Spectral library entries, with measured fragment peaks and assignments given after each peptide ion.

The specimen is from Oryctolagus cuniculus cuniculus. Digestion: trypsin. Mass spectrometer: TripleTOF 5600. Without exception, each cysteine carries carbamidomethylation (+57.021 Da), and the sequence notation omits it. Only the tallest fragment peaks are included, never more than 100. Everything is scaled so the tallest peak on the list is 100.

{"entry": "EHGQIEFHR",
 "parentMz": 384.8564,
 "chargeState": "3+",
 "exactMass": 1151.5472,
 "peaks": [[207.0316,100],[221.0850,88],[225.0425,36],[281.0507,27],[295.1019,26],[147.0652,11],[249.0975,11,"b2-H2O"],[434.1736,10,"b4-H2O"],[267.1089,9,"b2"],[459.2481,9,"y3"],[239.0914,9],[588.2911,8,"y4"],[110.0725,7,"immonium H"],[323.1469,7],[540.3353,7],[306.1215,7,"b3-H2O"],[209.0091,6],[149.0450,5],[265.0158,5],[191.0004,5],[201.1240,5],[280.1355,5],[299.0622,4],[266.9987,3],[312.1741,3,"y2"],[570.3010,3],[305.1401,3],[341.1533,3],[295.1522,3,"y2-NH3"],[367.0677,3],[539.3246,3],[102.0579,3],[195.0808,3],[120.0792,2,"immonium F"],[324.1281,2,"b3"],[701.3784,2,"y5"],[811.3454,2],[129.1047,2],[469.2288,2],[424.2030,2],[442.2185,2,"y3-NH3"],[519.2865,2],[469.3019,2],[553.2505,2],[565.2949,1]]}
Confidence in the match: confident

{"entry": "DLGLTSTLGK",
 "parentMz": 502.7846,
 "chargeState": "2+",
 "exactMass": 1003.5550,
 "peaks": [[201.1244,100,"a2"],[776.4489,59,"y8"],[606.3463,35,"y6"],[229.1184,27,"b2"],[204.1346,20,"y2"],[286.1389,19,"b3"],[317.2189,13,"y3"],[505.2972,13,"y5"],[272.1240,10],[442.2318,10],[281.0499,10],[129.1026,10,"y1-H2O"],[418.2669,9,"y4"],[120.0809,8],[141.1035,7],[147.1147,7,"y1"],[719.4292,6,"y7"],[284.1609,6],[254.1108,6],[215.1358,6],[110.0702,5],[143.1184,5,"internal LG-CO"],[183.1146,5],[758.4447,5,"y8-H2O"],[254.1482,5],[323.1646,5],[460.2388,5],[171.1141,4,"internal LG"],[311.1462,4],[136.0775,4],[156.1007,4],[537.2969,4],[272.1690,4],[234.1255,4],[359.1769,4],[171.0755,4],[186.1256,4,"y2-H2O"],[266.1475,4],[341.1848,4],[385.2060,4],[435.2309,4],[570.3268,3],[630.3222,3],[242.1521,3],[147.0689,3],[175.1198,3],[588.3214,3],[400.2561,3,"y4-H2O"],[436.2570,3],[452.2483,3],[547.3010,3],[197.1245,3],[130.0857,3,"y1-NH3"],[326.9629,3],[379.2038,3],[424.2208,3],[397.2047,3],[418.2130,3],[572.3397,3],[389.1832,3],[159.0952,2],[195.0848,2],[226.0835,2],[226.1499,2],[270.1480,2],[429.2524,2],[565.2935,2],[595.3072,2],[899.5287,2],[199.0850,2],[573.3185,2],[407.1892,2],[487.2889,2,"y5-H2O"],[381.1651,2],[331.1969,2],[369.1742,2],[403.2020,2],[415.0389,2],[444.2567,2],[454.2407,2],[525.2769,2],[741.3328,2],[612.3322,2],[602.2906,2],[714.4080,2],[848.4613,2],[732.4302,1],[778.3602,1],[814.3438,1]]}
Confidence in the match: confident

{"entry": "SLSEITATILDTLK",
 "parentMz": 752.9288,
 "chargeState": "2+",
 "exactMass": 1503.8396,
 "peaks": [[975.5645,100,"y9"],[173.1300,97,"a2"],[874.5252,60,"y8"],[201.1229,59,"b2"],[217.0827,56],[270.1449,56,"b3-H2O"],[476.2748,47,"y4"],[215.1378,46],[330.1621,46,"internal LSE"],[120.0792,45],[361.2429,37,"y3"],[723.3792,36],[399.1824,36,"b4-H2O"],[371.1862,35],[803.4949,32,"y7"],[369.2240,32],[589.3478,31,"y5"],[288.1444,30],[312.1547,30,"internal LSE-H2O"],[197.1303,30],[1088.6510,29,"y10"],[256.1316,29],[387.2213,27,"internal ITAT"],[326.1706,27],[585.2933,26],[425.2393,25],[431.2231,25],[342.2051,23],[159.0909,23],[187.1431,23],[1304.7150,23,"y12"],[110.0707,23],[484.2358,21],[698.3593,21],[171.0799,21],[458.2573,21,"y4-H2O"],[268.1673,21],[359.2326,20],[353.1747,20],[567.2748,19],[957.5308,19],[136.0750,19],[544.2986,19],[976.5844,19],[794.4231,18],[189.0861,18],[702.4427,17,"y6"],[443.2585,17],[480.2538,16],[739.2659,16],[199.0714,16],[229.1154,16],[237.1174,16],[397.2216,16],[1076.6405,16],[555.2947,15],[973.3479,15],[171.1110,14],[615.3272,14],[284.1579,14],[129.1004,14,"y1-H2O"],[126.0583,14],[128.1052,14],[147.1151,14,"y1"],[275.1288,14],[415.2268,14],[508.2188,14],[381.1920,14],[240.1255,14],[274.1415,14],[1217.7012,13,"y11"],[811.4620,12],[902.3118,12],[413.1935,12],[417.1961,12,"b4"],[680.3472,12],[793.4427,12],[810.5052,12],[526.2884,9],[882.4514,9],[968.5109,9],[1283.5747,9],[982.5072,7],[1151.6722,7],[1286.7029,7,"y12-H2O"],[1305.7505,7],[1358.7151,7,"b13"],[1455.7185,7],[1298.6146,5],[1283.6361,5],[1310.6337,5],[1333.6982,5],[1370.7653,5],[1426.7611,5],[1495.8223,2]]}
Confidence in the match: confident

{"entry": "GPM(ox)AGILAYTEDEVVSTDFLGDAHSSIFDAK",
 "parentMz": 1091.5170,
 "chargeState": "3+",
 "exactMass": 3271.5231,
 "peaks": [[245.0846,100],[515.2610,76,"a6"],[366.1733,64,"b5-CH4SO"],[373.1537,58,"b4"],[543.2571,58,"b6"],[767.3856,50,"y7"],[975.4762,50,"y9"],[302.1131,49,"b3"],[479.2541,47],[402.1779,47,"a5"],[480.2395,47,"y4"],[904.4529,45,"y8"],[1496.7999,45],[451.2664,45],[110.0708,44,"immonium H"],[1260.6183,42,"y12"],[136.0748,42,"immonium Y"],[1147.5510,40,"y11"],[231.0982,40],[346.1246,40,"internal TED"],[430.1810,40,"b5"],[316.1353,38],[1407.6727,38,"y13"],[486.2368,37,"internal PM(ox)AGI"],[226.1183,37],[238.1172,35,"b3-CH4SO"],[374.1263,35],[472.2229,35],[656.3448,35,"b7"],[338.1857,32],[385.1599,32],[218.1478,32,"y2"],[235.1103,32],[680.3584,31,"y6"],[650.2790,31],[687.3109,31],[930.3969,30],[475.1719,29],[628.3412,29,"a7"],[284.1190,28],[353.1599,28],[399.1677,27],[614.3041,27],[498.2698,27],[120.0815,27,"immonium F"],[468.1808,27],[441.2235,27],[815.3777,26],[1148.5189,25],[638.2372,25],[592.3452,25,"b7-CH4SO"],[593.3170,23],[509.1935,22],[663.3760,22,"b8-CH4SO"],[758.3578,22],[727.3744,20,"b8"],[537.2019,20],[155.0818,20,"b2"],[498.2142,20],[187.1062,20],[556.2241,20],[613.3016,20],[173.1286,20],[200.1374,20,"y2-H2O"],[203.1049,20],[225.0979,20],[532.2366,20],[572.2628,20],[641.3026,20],[728.3234,20],[756.3559,20],[944.4127,20],[212.1012,19],[201.1221,19,"y2-NH3"],[651.3204,19],[740.3248,18],[247.0992,18],[228.1317,18],[494.2369,18],[554.2841,18],[632.2723,18],[525.2579,17,"b6-H2O"],[217.0913,17],[227.0613,17],[240.1100,17],[255.1486,17],[555.2050,17],[562.2061,17],[668.3087,17],[700.3060,17],[1129.5028,17],[102.0558,17,"immonium E"],[181.0968,17],[223.1448,17],[737.2999,17],[593.2324,16],[836.3664,16],[623.2641,15],[1031.4746,15],[564.3539,15]]}
Confidence in the match: confident